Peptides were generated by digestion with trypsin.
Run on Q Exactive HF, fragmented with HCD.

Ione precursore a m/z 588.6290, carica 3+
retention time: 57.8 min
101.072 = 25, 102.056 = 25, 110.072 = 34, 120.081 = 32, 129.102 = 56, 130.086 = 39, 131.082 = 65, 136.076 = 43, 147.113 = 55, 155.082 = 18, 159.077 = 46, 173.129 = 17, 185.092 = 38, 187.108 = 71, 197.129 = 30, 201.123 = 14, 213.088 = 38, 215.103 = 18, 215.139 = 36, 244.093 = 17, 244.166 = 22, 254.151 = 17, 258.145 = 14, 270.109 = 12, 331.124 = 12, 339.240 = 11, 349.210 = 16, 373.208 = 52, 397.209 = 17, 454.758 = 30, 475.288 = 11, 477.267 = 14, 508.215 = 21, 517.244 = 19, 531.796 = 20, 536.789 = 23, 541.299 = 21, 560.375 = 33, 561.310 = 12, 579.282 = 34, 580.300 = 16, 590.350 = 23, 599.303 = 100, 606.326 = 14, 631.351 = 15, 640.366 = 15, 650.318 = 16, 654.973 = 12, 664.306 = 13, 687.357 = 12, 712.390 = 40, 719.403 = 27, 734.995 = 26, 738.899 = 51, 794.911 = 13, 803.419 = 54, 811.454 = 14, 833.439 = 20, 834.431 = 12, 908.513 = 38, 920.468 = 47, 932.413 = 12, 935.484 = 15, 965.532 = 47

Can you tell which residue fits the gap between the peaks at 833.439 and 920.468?
The peaks are 87.029 apart, matching serine (S) with residue mass 87.032.

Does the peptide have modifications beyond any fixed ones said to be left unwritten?
Nope.

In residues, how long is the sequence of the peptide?
The peptide has 16 residues.

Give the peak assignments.
| m/z | ion |
|---|---|
| 147.113 | y1 |
| 349.210 | y3 |
| 477.267 | y4 |
| 590.350 | y5 |
| 719.403 | y6 |
| 833.439 | y7 |
| 920.468 | y8 |
| 215.103 | b2 |
| 129.102 | y1-H2O |
| 130.086 | y1-NH3 |
| 187.108 | a2 |
| 101.072 | imm. Q |
| 102.056 | imm. E |

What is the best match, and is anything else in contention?
DVQDSVTVSNEIQTTK
ID confidence: secure, 99%
Probably co-isolated: DPGPVIPEPEK, charge 2, m/z 589.31; its peaks: b2 213.088, b3 270.109, y3 373.208, y5 599.303, y6 712.390, y7 811.454, y8 908.513, y9 965.532